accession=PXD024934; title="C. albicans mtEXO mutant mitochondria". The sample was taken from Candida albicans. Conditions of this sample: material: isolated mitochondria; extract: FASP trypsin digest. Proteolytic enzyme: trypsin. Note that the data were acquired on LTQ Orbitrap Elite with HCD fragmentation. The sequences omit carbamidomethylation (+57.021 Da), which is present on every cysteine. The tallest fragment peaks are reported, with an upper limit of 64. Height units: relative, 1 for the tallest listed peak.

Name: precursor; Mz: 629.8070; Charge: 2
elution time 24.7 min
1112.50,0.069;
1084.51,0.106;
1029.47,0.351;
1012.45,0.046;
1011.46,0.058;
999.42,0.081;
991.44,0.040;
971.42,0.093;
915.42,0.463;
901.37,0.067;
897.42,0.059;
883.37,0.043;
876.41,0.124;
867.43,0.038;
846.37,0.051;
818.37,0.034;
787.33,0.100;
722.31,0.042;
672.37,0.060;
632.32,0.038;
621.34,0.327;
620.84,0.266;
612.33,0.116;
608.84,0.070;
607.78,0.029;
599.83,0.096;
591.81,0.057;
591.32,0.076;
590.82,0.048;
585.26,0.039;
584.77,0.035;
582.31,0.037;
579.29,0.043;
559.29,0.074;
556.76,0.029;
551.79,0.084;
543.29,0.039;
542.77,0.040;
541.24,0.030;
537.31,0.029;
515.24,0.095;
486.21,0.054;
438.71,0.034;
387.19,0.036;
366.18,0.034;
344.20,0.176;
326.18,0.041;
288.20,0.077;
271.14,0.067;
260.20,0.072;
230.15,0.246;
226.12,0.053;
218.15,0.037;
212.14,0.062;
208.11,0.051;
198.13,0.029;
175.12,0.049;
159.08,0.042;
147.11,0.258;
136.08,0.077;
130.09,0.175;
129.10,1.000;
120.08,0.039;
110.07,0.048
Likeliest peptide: TKNPSGDGGYLK and a sodium ion in place of a proton (+21.982 Da), position not fixed by the fragments (high, 90%)
Annotated peaks:
147.11 y1
260.20 y2
537.31 y5
818.37 y8
915.42 y9
1029.47 y10
515.24 y10²⁺
579.29 y11²⁺
230.15 b2
344.20 b3
722.31 b7
999.42 b10
1112.50 b11
556.76 b11²⁺
129.10 y1-H2O
130.09 y1-NH3
897.42 y9-H2O
1011.46 y10-H2O
1012.45 y10-NH3
212.14 b2-H2O
326.18 b3-H2O
971.42 a10
1084.51 a11
136.08 Y immonium